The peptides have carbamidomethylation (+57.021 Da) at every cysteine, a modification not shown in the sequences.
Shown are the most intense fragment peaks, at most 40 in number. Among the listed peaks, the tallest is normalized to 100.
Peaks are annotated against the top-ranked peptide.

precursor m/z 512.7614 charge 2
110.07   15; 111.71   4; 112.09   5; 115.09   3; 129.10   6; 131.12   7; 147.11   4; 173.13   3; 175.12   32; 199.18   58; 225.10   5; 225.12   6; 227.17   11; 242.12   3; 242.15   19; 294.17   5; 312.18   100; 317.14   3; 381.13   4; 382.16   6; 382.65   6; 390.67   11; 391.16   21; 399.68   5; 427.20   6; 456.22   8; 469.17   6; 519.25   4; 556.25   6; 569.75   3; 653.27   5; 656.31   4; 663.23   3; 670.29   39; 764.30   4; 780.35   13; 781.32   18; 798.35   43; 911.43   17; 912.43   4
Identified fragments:
y1 175.12
y2 312.18
y3 427.20
y4 556.25
y5 670.29
y6 798.35
y6^2 399.68
y7 911.43
y7^2 456.22
b2 227.17
y2-H2O 294.17
y6-NH3 781.32
y6-H2O^2 390.67
y6-NH3^2 391.16
a2 199.18
internal LQ 242.15
imm. H 110.07
imm. R-NH3 112.09
Potential peptides:
- ILQNEDHR, very high, 99%
Formula: C42H69N15O15; Monoisotopic mass: 1023.5098 Da; Matched intensity: 80%; Bond coverage: 7 of 7; Measured neutral mass: 1023.508 Da; Peptide ends: one end was not made by the enzyme

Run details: Proteins were digested with trypsin. How were the spectra acquired? On Q Exactive, using HCD.